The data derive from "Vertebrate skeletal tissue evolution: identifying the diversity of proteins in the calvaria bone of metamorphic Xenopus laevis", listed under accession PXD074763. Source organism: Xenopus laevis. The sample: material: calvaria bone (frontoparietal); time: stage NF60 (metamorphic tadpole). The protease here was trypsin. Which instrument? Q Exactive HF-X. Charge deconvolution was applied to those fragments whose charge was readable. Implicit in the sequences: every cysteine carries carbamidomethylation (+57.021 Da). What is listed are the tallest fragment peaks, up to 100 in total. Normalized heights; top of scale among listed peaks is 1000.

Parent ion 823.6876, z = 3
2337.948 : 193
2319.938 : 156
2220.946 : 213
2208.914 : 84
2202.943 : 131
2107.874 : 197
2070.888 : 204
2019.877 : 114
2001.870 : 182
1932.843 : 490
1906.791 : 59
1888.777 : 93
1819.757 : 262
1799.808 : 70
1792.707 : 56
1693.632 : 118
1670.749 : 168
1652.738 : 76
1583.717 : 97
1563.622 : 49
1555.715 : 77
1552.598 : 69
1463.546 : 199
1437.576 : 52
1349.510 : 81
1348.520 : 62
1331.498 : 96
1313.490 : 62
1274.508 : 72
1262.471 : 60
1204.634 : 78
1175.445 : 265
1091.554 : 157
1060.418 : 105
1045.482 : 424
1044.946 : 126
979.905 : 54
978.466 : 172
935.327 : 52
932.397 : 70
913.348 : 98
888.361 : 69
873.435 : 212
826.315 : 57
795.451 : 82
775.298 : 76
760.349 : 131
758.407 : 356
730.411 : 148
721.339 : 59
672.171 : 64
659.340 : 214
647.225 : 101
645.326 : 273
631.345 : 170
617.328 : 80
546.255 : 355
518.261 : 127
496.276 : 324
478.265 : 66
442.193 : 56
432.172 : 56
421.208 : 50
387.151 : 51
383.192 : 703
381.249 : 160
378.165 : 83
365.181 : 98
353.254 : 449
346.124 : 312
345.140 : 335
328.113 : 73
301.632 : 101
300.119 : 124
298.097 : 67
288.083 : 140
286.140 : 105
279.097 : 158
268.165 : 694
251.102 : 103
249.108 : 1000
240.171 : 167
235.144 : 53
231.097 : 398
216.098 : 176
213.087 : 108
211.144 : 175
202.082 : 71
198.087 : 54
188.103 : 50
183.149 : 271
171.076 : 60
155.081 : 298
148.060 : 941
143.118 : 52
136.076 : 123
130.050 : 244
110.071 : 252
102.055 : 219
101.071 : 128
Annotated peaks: 148.060 y1 +E, 249.108 y2 +T, 211.144 b2 +LP, 268.165 b3 +G, 381.249 b4 +I, 496.276 b5 +D, 659.340 b6 +Y, 758.407 b7 +V, 873.435 b8 +N(deam), 1045.482 b10 +GD, 1583.717 b14, 1670.749 b15 +S, 1932.843 b17 +FD, 2019.877 b18 +S, 2220.946 b20 +SN, 130.050 y1-H2O, 231.097 y2-H2O, 345.140 y3-H2O, 346.124 y3-NH3, 432.172 y4-H2O, 1693.632 y15-H2O, 1792.707 y16-H2O, 2337.948 y21-H2O, 478.265 b5-H2O, 1652.738 b15-H2O, 1799.808 b16-H2O, 2001.870 b18-H2O, 1044.946 b19-H2O^2+, 2202.943 b20-H2O, 183.149 a2, 240.171 a3, 353.254 a4, 631.345 a6, 730.411 a7, 1555.715 a14, 155.081 internal-PG, 188.103 internal-NT-CO, 198.087 internal-NT-H2O, 202.082 internal-SN, 216.098 internal-NT, 251.102 internal-DY-CO, 279.097 internal-DY, 286.140 internal-GID, 288.083 internal-N(deam)GD, 298.097 internal-CH, 378.165 internal-DYV, 383.192 internal-PGID, 387.151 internal-VN(deam)GD, 546.255 internal-PGIDY, 645.326 internal-PGIDYV, 101.071 immonium Q, 102.055 immonium E, 110.071 immonium H, 136.076 immonium Y
Proposed sequence: LPGIDYVN(deam)GDLQCHSFDSSNTE (secure)
PTMs: deamidation on N8
Elemental formula: C104H153N27O41S
Explained intensity: 74%
Backbone bonds with an ion: 14 of 21
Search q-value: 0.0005
Observed mass: 2468.041 Da
Order not fixed by the main ion series: L1-P2, G9-D10, L11-H14, F16-D17, S19-N20